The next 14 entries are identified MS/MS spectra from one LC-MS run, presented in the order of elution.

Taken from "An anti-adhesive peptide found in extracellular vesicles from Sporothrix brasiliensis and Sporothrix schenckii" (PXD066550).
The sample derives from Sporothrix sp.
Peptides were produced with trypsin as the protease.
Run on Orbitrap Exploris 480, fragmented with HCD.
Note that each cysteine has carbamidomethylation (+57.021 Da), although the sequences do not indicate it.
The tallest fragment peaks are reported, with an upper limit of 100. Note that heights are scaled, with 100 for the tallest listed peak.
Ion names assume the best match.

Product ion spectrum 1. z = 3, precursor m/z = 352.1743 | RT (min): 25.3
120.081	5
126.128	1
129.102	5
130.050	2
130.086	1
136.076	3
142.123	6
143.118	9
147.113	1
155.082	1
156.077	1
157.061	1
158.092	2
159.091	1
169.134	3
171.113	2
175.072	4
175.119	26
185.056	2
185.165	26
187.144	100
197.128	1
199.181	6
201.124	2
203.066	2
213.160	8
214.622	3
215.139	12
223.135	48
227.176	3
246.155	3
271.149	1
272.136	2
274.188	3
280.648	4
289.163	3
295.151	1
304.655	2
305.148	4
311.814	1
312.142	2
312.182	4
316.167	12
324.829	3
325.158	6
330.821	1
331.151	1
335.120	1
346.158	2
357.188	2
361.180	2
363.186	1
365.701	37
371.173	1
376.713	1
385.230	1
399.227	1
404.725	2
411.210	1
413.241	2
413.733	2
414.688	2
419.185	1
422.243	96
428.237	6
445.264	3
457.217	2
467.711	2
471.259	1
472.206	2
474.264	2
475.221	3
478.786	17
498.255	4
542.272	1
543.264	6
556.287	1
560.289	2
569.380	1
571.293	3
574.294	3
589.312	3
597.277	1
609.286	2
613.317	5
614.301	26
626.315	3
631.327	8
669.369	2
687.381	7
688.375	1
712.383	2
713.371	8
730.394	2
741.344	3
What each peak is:
m/z 158.092: y1-NH3
m/z 175.119: y1
m/z 214.622: b3++
m/z 272.136: b2
m/z 295.151: y2-NH3
m/z 312.182: y2
m/z 411.210: b3-NH3
m/z 428.237: b3
m/z 543.264: b4
m/z 597.277: b5-NH3
m/z 614.301: b5
Proposed sequence: RDRDAEHR
Conf.: 0.90
Calculated monoisotopic mass: 1053.5064 Da | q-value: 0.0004 | Measured neutral mass: 1053.501 Da

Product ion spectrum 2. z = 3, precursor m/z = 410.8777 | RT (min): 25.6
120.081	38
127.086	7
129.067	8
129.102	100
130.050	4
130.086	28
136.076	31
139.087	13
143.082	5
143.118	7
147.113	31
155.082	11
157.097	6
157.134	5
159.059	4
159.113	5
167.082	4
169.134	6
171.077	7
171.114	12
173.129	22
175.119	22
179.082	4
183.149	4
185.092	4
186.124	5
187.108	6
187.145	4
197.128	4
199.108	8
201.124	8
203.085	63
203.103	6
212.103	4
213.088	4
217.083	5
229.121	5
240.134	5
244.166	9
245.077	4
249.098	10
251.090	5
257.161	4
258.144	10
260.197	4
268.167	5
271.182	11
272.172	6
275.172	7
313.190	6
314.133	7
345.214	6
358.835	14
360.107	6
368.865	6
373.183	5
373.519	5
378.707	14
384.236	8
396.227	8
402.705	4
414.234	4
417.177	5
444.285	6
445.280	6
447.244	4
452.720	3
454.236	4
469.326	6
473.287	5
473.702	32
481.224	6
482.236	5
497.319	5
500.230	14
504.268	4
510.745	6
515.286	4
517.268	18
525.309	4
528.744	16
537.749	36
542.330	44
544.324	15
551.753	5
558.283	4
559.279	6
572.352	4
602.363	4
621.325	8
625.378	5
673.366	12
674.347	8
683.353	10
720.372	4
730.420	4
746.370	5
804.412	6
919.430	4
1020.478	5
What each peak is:
m/z 129.102: y1-H2O
m/z 130.086: y1-NH3
m/z 147.113: y1
m/z 183.149: a2
m/z 244.166: y2
m/z 373.183: y10+++
m/z 373.519: y10+++ M+1
m/z 402.705: y7++
m/z 510.745: y9++
m/z 544.324: y5
m/z 559.279: y10++
m/z 673.366: y6
m/z 804.412: y7
m/z 919.430: y8
m/z 1020.478: y9
Proposed sequence: LPTDMESGRPK
Conf.: 0.90
Calculated monoisotopic mass: 1229.6074 Da | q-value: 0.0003 | Measured neutral mass: 1229.611 Da

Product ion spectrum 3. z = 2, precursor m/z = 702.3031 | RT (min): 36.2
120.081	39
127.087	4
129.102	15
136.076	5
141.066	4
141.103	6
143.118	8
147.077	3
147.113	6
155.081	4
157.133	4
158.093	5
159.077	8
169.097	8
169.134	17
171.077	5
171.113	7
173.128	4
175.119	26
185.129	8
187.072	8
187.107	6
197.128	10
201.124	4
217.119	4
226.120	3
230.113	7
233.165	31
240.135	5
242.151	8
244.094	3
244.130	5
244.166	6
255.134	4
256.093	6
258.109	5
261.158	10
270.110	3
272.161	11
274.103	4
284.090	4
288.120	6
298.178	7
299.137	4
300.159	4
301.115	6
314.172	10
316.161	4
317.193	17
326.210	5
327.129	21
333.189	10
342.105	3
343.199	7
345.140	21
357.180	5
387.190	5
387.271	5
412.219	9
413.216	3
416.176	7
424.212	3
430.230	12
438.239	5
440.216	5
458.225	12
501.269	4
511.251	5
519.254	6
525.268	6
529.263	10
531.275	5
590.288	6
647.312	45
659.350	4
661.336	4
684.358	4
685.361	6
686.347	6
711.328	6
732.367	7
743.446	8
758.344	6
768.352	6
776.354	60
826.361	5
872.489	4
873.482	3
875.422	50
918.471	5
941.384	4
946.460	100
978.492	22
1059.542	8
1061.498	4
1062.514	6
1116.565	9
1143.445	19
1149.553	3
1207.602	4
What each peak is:
m/z 120.081: imm. F
m/z 129.102: y1-H2O
m/z 136.076: imm. Y
m/z 147.113: y1
m/z 233.165: a2
m/z 244.130: y2-NH3
m/z 261.158: b2
m/z 424.212: y3
m/z 525.268: y4
m/z 711.328: y6
m/z 826.361: y7
m/z 941.384: y8
m/z 1143.445: b10
Proposed sequence: FLSDDDGETYNK
Conf.: 0.90
Calculated monoisotopic mass: 1402.5889 Da | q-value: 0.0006 | Measured neutral mass: 1402.592 Da
Another precursor seems to contribute: ADTGIAVEGASDAAR [z=2] - y1 175.119, b2 187.072, b3 288.120, y3 317.193, b4 345.140, b5 458.225, y5 519.254, b6 529.263, y6 590.288, y7 647.312, y8 776.354, y9 875.422, y10 946.460, y11 1059.542, y12 1116.565

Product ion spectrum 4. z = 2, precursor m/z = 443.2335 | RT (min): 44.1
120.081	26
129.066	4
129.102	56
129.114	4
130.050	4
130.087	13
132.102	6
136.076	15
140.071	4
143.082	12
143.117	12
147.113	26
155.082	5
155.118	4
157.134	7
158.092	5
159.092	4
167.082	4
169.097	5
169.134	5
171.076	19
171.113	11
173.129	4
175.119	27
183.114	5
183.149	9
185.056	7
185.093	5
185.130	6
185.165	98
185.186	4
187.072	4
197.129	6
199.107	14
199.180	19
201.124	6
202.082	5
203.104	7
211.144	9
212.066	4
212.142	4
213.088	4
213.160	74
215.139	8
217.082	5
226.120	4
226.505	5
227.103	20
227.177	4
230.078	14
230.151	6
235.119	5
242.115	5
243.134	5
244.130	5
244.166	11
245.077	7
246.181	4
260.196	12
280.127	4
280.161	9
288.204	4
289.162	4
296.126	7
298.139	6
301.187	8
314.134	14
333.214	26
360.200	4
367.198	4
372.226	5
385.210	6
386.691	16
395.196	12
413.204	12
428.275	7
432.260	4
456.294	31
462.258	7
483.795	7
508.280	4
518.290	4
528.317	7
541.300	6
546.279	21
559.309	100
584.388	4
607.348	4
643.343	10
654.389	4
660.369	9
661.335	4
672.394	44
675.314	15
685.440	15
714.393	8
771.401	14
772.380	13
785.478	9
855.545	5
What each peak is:
m/z 129.114: imm. R
m/z 158.092: y1-NH3
m/z 159.092: imm. W
m/z 175.119: y1
m/z 183.149: a2
m/z 211.144: b2
m/z 289.162: y2
m/z 360.200: y3
m/z 386.691: y6++
m/z 546.279: y4
m/z 772.380: y6
Proposed sequence: LPEWANR
Conf.: 0.90
Calculated monoisotopic mass: 884.4505 Da | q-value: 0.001 | Measured neutral mass: 884.452 Da

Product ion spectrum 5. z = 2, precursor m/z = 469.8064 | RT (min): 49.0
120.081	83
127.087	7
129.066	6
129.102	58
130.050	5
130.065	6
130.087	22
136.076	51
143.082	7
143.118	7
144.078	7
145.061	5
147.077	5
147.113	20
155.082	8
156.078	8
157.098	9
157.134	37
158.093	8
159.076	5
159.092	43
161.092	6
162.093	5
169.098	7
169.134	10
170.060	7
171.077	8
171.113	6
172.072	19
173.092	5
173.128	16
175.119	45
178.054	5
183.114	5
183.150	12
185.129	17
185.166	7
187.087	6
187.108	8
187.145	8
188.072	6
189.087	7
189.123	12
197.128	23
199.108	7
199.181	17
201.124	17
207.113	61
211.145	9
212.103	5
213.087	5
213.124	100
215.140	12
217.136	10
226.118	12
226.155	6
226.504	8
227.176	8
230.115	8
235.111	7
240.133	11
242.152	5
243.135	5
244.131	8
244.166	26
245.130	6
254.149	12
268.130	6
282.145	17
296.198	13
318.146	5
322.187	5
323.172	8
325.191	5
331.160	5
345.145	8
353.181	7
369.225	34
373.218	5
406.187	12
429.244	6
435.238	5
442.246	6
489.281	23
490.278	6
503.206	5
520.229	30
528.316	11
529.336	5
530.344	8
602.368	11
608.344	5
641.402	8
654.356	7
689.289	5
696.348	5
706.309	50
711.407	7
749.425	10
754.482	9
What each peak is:
m/z 129.102: y1-H2O
m/z 130.087: y1-NH3
m/z 147.113: y1
m/z 157.134: a2
m/z 185.129: b2
m/z 226.155: y2-H2O
m/z 244.166: y2
m/z 429.244: y4
m/z 528.316: y5
m/z 641.402: y6
m/z 754.482: y7
Proposed sequence: AILLVANPK
Conf.: 0.90
Calculated monoisotopic mass: 937.5961 Da | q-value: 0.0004 | Measured neutral mass: 937.598 Da

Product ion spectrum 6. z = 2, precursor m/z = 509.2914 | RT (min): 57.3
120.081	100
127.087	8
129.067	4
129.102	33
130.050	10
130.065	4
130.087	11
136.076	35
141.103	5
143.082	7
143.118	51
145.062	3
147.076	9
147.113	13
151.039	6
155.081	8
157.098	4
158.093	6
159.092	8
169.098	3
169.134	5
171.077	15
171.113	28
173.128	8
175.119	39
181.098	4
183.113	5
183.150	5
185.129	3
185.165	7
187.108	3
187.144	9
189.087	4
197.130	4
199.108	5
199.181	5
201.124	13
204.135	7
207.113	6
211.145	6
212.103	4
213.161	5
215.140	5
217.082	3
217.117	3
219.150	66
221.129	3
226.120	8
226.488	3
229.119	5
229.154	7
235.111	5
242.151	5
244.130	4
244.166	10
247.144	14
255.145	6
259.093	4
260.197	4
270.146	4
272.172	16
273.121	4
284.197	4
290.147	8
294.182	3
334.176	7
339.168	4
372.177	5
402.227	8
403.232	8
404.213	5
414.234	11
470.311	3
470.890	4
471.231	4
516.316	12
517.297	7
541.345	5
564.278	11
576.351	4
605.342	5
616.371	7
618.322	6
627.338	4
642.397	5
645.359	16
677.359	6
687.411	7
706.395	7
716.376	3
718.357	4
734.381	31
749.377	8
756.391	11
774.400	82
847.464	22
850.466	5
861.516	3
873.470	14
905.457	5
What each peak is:
m/z 136.076: imm. Y
m/z 143.118: a2
m/z 158.093: y1-NH3
m/z 171.113: b2
m/z 175.119: y1
m/z 255.145: y2-NH3
m/z 272.172: y2
m/z 284.197: b3
m/z 334.176: internal GLY
m/z 564.278: y4
m/z 677.359: y5
m/z 716.376: y6-H2O
m/z 734.381: y6
m/z 847.464: y7
Proposed sequence: AVLGLYEPR
Conf.: 0.99
Calculated monoisotopic mass: 1016.5655 Da | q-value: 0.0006 | Measured neutral mass: 1016.568 Da

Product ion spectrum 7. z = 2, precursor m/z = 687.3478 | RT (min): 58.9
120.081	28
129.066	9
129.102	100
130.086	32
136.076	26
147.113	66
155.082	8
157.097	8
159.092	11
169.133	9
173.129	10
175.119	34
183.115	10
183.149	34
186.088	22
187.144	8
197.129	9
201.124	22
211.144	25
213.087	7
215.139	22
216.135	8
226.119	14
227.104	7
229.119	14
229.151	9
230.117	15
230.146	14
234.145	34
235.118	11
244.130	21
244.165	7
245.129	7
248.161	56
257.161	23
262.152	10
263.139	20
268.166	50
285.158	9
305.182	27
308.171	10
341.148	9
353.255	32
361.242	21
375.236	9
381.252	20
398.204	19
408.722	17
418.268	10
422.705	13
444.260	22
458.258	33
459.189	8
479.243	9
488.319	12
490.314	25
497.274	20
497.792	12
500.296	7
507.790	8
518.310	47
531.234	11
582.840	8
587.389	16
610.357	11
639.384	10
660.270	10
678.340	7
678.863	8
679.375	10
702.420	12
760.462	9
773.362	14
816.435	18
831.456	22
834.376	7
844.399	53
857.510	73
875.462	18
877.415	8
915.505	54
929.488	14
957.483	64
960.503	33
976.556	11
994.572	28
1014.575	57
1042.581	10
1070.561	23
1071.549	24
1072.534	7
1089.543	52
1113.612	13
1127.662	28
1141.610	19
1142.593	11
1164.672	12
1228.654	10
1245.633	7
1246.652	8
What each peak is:
m/z 129.066: b2
m/z 175.119: y1
m/z 186.088: b3
m/z 257.161: a4
m/z 262.152: y2
m/z 285.158: b4
m/z 375.236: y3
m/z 488.319: y4
m/z 587.389: y5
m/z 678.340: parent-H2O++
m/z 702.420: y6
m/z 831.456: y7
m/z 960.503: y8
m/z 1089.543: y9
m/z 1245.633: y11
Proposed sequence: GAGVEEEDVLLSR
Conf.: 0.90
Calculated monoisotopic mass: 1372.6834 Da | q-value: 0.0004 | Measured neutral mass: 1372.681 Da

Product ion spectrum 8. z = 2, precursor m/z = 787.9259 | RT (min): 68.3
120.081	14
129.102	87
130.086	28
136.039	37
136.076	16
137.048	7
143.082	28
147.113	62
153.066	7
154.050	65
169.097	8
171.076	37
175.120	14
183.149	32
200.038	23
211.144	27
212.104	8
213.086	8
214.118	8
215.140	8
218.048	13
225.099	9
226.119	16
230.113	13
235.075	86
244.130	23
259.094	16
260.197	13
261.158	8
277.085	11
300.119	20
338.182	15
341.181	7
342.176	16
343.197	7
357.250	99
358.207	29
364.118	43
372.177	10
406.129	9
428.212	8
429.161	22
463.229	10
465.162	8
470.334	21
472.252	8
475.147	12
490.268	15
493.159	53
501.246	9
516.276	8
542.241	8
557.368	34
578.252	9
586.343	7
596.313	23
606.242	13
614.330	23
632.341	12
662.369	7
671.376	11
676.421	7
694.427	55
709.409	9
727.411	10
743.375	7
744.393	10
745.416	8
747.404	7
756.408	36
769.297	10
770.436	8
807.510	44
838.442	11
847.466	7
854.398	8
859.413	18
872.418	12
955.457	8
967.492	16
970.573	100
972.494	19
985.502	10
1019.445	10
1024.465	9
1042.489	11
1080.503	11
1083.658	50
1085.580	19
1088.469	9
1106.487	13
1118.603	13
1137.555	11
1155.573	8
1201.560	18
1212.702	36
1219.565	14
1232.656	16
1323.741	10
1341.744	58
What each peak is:
m/z 120.081: imm. F
m/z 129.102: y1-H2O
m/z 130.086: y1-NH3
m/z 147.113: y1
m/z 244.130: y2-NH3
m/z 261.158: y2
m/z 341.181: y3-NH3
m/z 343.197: b3
m/z 358.207: y3
m/z 472.252: b4-H2O
m/z 490.268: b4
m/z 516.276: y5
m/z 744.393: y7
m/z 859.413: y8
m/z 955.457: y9-NH3
m/z 972.494: y9
m/z 1085.580: y10
m/z 1232.656: y11
Proposed sequence: VDKFLIDLDGTPNK
Conf.: 0.90
Calculated monoisotopic mass: 1573.8352 Da | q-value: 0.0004 | Measured neutral mass: 1573.837 Da

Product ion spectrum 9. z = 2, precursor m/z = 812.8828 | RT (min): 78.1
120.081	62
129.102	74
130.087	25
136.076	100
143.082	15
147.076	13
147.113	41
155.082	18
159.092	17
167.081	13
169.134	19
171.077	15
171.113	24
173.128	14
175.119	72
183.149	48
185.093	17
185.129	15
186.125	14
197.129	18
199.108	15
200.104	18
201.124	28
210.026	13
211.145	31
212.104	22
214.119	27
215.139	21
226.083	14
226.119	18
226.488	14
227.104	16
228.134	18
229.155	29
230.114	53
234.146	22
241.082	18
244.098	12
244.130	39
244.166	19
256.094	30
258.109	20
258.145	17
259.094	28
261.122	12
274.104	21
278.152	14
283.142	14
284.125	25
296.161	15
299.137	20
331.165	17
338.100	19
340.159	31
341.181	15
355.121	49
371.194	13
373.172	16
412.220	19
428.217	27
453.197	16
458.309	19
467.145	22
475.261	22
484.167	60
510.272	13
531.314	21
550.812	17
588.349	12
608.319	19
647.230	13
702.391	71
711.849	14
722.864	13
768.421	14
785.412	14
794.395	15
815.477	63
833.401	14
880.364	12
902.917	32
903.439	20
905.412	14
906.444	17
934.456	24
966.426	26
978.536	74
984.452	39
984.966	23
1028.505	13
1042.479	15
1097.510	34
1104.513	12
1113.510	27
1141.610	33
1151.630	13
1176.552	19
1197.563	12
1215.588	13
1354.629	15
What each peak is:
m/z 136.076: imm. Y
m/z 175.119: y1
m/z 226.083: b2
m/z 338.100: b3-NH3
m/z 355.121: b3
m/z 467.145: b4-NH3
m/z 475.261: y4
m/z 484.167: b4
m/z 588.349: y5
m/z 647.230: b5
m/z 702.391: y6
m/z 815.477: y7
m/z 978.536: y8
m/z 1141.610: y9
Proposed sequence: (pyro)-QNEEYYININSVR
Conf.: 0.99
Calculated monoisotopic mass: 1623.7529 Da | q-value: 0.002 | Measured neutral mass: 1623.751 Da

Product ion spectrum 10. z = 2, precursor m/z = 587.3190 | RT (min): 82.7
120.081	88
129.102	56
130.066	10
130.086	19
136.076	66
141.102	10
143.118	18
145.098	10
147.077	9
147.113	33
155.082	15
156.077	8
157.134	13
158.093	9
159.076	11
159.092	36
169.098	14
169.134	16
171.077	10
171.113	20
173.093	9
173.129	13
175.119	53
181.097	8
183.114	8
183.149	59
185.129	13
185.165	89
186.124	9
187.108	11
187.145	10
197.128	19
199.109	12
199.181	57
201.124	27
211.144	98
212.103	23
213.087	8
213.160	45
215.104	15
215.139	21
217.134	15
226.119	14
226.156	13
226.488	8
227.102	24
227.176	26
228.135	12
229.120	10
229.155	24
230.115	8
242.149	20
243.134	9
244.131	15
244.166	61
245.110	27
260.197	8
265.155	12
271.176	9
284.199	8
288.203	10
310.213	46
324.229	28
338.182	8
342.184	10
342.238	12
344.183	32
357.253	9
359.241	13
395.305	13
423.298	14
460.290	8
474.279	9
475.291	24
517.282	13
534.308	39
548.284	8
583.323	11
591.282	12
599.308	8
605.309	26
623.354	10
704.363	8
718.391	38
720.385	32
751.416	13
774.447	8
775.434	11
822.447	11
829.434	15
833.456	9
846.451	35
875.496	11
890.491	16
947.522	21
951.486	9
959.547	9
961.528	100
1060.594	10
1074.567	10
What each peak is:
m/z 158.093: y1-NH3
m/z 175.119: y1
m/z 187.108: a2
m/z 215.104: b2
m/z 271.176: y2-NH3
m/z 288.203: y2
m/z 359.241: y3
m/z 605.309: y5
m/z 718.391: y6
m/z 829.434: y7-NH3
m/z 846.451: y7
m/z 1074.567: y9
Proposed sequence: VDIQIMDALR
Conf.: 0.90
Calculated monoisotopic mass: 1172.6223 Da | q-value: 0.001 | Measured neutral mass: 1172.623 Da

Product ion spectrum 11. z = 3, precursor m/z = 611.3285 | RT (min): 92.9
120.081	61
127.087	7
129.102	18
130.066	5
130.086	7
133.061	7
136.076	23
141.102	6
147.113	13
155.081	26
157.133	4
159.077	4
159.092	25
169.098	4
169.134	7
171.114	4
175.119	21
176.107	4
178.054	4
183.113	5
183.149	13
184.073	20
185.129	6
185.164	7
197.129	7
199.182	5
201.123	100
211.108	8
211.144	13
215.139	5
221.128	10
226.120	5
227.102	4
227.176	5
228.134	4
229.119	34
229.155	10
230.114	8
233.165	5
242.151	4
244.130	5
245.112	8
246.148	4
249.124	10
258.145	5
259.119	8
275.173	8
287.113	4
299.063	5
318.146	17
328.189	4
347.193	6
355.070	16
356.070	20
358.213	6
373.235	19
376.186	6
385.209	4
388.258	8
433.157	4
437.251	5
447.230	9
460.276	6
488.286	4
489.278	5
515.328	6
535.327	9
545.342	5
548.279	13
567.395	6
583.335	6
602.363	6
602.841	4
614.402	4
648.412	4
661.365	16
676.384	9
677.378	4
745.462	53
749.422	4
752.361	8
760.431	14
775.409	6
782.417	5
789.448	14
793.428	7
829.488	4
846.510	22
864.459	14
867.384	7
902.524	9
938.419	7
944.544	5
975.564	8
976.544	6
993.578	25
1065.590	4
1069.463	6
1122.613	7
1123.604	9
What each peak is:
m/z 136.076: imm. Y
m/z 175.119: y1
m/z 242.151: b2
m/z 437.251: y3
m/z 567.395: b5
m/z 752.361: y6
m/z 867.384: y7
m/z 938.419: y8
m/z 1069.463: y9
Proposed sequence: QILLVPVMADAEDYVR
Conf.: 0.90
Calculated monoisotopic mass: 1830.9550 Da | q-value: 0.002 | Measured neutral mass: 1830.964 Da

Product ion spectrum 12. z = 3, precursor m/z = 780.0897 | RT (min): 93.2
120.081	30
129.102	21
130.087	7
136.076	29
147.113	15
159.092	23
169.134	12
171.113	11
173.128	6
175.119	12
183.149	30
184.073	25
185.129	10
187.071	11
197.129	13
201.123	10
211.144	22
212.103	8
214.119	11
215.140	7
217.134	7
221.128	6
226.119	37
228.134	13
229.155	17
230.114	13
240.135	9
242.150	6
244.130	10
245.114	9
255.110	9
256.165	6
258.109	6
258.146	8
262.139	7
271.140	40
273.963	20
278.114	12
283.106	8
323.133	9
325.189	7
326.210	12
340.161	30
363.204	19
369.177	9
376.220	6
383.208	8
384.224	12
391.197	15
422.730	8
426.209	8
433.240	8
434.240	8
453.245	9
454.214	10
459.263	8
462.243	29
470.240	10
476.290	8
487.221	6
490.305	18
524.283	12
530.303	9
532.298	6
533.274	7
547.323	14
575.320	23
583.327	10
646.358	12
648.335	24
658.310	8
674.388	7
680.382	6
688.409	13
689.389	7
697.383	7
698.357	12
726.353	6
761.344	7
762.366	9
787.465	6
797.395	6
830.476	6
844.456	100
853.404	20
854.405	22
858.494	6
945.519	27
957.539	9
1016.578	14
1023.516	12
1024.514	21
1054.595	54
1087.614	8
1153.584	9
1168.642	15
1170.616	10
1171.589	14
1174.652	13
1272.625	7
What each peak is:
m/z 129.102: y1-H2O
m/z 130.087: y1-NH3
m/z 136.076: imm. Y
m/z 147.113: y1
m/z 159.092: imm. W
m/z 171.113: b2
m/z 228.134: b3
m/z 244.130: y2-H2O
m/z 245.114: y2-NH3
m/z 256.165: internal ALA
m/z 258.109: internal AAD
m/z 262.139: y2
m/z 278.114: internal GGY
m/z 325.189: internal NPL
m/z 340.161: internal PQN
m/z 363.204: a4
m/z 383.208: internal PVW
m/z 391.197: b4
m/z 422.730: y7++
m/z 453.245: internal QNPL
m/z 470.240: internal PVWS
m/z 547.323: a6
m/z 575.320: b6
m/z 583.327: internal PVWSL
m/z 648.335: y5
m/z 688.409: b7
m/z 697.383: y12++
m/z 830.476: b9
m/z 844.456: y7
m/z 957.539: y8
m/z 1054.595: y9
m/z 1153.584: b12-NH3
m/z 1168.642: y10
m/z 1170.616: b12
Proposed sequence: LGGYLALAADPQNPLPVWSLDK
Conf.: 0.99
Calculated monoisotopic mass: 2337.2369 Da | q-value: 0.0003 | Measured neutral mass: 2337.247 Da

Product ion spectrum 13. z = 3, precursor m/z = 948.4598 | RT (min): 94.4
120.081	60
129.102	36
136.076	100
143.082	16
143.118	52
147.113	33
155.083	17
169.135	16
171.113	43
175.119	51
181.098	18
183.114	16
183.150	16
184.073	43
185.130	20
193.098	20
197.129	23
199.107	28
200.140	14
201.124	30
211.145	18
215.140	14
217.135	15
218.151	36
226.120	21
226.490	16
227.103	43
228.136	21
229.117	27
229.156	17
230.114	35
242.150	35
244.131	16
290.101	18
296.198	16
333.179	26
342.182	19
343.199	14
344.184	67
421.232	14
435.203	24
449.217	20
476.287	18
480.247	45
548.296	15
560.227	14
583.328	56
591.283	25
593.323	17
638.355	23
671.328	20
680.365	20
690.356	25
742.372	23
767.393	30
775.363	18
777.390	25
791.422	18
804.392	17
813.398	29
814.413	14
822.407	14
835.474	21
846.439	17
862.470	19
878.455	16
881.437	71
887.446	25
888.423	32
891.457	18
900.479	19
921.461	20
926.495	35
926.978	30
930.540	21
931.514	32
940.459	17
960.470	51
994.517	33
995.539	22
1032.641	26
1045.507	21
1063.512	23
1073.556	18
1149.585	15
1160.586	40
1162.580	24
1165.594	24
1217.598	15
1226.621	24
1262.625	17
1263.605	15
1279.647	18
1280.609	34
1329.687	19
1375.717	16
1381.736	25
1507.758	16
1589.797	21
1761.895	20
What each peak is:
m/z 120.081: imm. F
m/z 129.102: y1-H2O
m/z 136.076: imm. Y
m/z 143.118: a2
m/z 147.113: y1
m/z 171.113: b2
m/z 200.140: y2-H2O
m/z 201.124: y2-NH3
m/z 218.151: y2
m/z 290.101: internal SSD
m/z 333.179: y3
m/z 480.247: y4
m/z 593.323: y5
m/z 680.365: y6
m/z 767.393: y7
m/z 881.437: y8
m/z 940.459: y18++
m/z 994.517: y9
m/z 1063.512: b10
m/z 1162.580: b11
m/z 1165.594: y11
m/z 1262.625: y12-NH3
m/z 1279.647: y12
m/z 1280.609: y24++
m/z 1507.758: y14
Proposed sequence: GILGYTEDDVVSSDLNGNLNSSIFDAK
Conf.: 0.99
Calculated monoisotopic mass: 2842.3509 Da | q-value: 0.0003 | Measured neutral mass: 2842.358 Da

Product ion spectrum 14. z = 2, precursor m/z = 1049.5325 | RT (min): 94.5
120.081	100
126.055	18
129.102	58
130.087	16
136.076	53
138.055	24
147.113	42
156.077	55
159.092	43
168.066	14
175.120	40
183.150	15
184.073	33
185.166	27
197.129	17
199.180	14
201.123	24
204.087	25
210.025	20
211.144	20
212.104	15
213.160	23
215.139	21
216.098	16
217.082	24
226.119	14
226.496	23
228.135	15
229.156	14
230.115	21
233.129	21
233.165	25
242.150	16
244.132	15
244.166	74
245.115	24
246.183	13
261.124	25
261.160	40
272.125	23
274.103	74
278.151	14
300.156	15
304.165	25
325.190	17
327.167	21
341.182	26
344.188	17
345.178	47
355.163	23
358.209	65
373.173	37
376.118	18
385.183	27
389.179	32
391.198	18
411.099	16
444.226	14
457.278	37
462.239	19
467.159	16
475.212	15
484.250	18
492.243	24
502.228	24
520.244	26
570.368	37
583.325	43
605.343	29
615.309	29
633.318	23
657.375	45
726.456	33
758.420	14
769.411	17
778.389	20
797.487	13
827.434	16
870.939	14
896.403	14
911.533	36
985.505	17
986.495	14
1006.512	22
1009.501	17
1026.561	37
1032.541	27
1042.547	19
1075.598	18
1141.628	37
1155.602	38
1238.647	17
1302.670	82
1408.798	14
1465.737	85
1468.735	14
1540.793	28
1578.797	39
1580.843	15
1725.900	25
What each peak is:
m/z 120.081: imm. F
m/z 129.102: y1-H2O
m/z 130.087: y1-NH3
m/z 136.076: imm. Y
m/z 147.113: y1
m/z 185.166: internal VI-CO
m/z 212.104: internal NP
m/z 213.160: internal VI
m/z 217.082: b2
m/z 228.135: internal AGV
m/z 233.165: internal FL-CO
m/z 244.166: y2
m/z 261.160: internal FL
m/z 272.125: internal DGV
m/z 274.103: b3
m/z 304.165: internal GVF
m/z 341.182: y3-NH3
m/z 345.178: a4
m/z 355.163: b4-H2O
m/z 358.209: y3
m/z 373.173: b4
m/z 457.278: y4
m/z 492.243: a5
m/z 502.228: b5-H2O
m/z 520.244: b5
m/z 570.368: y5
m/z 615.309: b6-H2O
m/z 726.456: y7
m/z 797.487: y8
m/z 911.533: y9
m/z 1026.561: y10
m/z 1155.602: y11
m/z 1302.670: y12
m/z 1465.737: y13
m/z 1725.900: y15
Proposed sequence: TDGVFLYFEDNAGVIVNPK
Conf.: 0.99
Calculated monoisotopic mass: 2097.0419 Da | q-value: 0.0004 | Measured neutral mass: 2097.050 Da